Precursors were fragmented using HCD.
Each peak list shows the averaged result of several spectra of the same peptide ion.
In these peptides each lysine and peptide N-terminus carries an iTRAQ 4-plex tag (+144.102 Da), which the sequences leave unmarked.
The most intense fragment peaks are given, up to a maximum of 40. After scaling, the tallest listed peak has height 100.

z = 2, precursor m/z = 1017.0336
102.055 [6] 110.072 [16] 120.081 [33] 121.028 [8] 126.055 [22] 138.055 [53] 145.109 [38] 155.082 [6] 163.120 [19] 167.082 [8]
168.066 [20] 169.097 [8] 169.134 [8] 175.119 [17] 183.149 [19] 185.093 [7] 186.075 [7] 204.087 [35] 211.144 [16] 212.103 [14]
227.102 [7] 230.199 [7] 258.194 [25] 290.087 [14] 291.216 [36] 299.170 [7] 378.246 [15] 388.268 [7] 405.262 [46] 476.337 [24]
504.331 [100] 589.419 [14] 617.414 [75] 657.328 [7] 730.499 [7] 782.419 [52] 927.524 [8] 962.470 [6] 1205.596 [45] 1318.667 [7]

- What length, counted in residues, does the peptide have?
  The peptide has 15 residues.

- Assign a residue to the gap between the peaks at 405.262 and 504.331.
  That is a gap of 99.069, so it matches valine (V) (residue mass 99.068).

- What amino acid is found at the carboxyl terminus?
  Lysine, written K.

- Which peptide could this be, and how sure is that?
  LFVLLPEQS[+79.9663]PGSYSK
Match confidence: confident, 99%

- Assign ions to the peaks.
  102.055	imm(E)
120.081	imm(F)
145.109	tag ion
155.082	int. PG
183.149	int. LP-CO
211.144	int. LP
227.102	int. PE
230.199	a1+
258.194	b1+
291.216	y1+
378.246	y2+
405.262	b2+
476.337	a3+
504.331	b3+
589.419	a4+
617.414	b4+
730.499	b5+
782.419	y6+
1205.596	y10-H3PO4+
1318.667	y11-H3PO4+

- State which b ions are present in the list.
  b1, b2, b3, b4 and b5.